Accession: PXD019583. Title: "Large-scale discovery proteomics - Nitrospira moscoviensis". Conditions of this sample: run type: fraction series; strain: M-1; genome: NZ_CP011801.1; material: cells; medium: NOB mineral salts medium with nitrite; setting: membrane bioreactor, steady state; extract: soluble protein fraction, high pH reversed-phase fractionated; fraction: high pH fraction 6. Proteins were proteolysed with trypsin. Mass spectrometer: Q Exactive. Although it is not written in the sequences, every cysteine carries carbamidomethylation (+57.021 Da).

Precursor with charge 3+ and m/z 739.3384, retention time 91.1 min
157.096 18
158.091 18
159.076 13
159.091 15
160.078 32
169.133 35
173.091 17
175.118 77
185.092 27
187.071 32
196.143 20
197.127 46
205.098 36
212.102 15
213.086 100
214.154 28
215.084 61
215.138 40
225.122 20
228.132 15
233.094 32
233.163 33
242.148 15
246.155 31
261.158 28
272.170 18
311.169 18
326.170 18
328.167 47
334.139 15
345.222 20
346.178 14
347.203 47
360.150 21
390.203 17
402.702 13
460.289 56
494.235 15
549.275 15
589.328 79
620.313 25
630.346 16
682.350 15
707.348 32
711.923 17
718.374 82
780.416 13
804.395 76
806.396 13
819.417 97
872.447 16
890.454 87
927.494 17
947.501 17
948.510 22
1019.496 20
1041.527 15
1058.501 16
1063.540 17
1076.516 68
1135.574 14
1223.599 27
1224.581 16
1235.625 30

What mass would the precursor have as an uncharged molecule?
First m/z − 1.00728, then × 3: 2214.993 Da.

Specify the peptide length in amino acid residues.
20 residues long.

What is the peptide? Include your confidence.
MTLFSSNPDFGEATEELTAR - secure

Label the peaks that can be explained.
175.118 -> y1 | 246.155 -> y2 | 347.203 -> y3 | 460.289 -> y4 | 589.328 -> y5 | 718.374 -> y6 | 819.417 -> y7 | 890.454 -> y8 | 1019.496 -> y9 | 1076.516 -> y10 | 233.094 -> b2 | 346.178 -> b3 | 158.091 -> y1-NH3 | 872.447 -> y8-H2O | 1058.501 -> y10-H2O | 215.084 -> b2-H2O | 328.167 -> b3-H2O | 205.098 -> a2 | 159.076 -> internal GE-CO | 173.091 -> internal AT | 185.092 -> internal PD-CO | 187.071 -> internal GE | 197.127 -> internal TL-H2O | 212.102 -> internal NP | 213.086 -> internal PD | 215.138 -> internal TL | 233.163 -> internal LF-CO | 261.158 -> internal LF | 334.139 -> internal FGE

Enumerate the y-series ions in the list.
y1, y2, y3, y4, y5, y6, y7, y8, y9 and y10.

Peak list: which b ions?
b2 and b3.

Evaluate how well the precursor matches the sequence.
Calculated m/z 739.3440 implies an error of -7.6 ppm.

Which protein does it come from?
Beta sliding clamp (dnaN, A0A0K2G663), residues 299 to 318.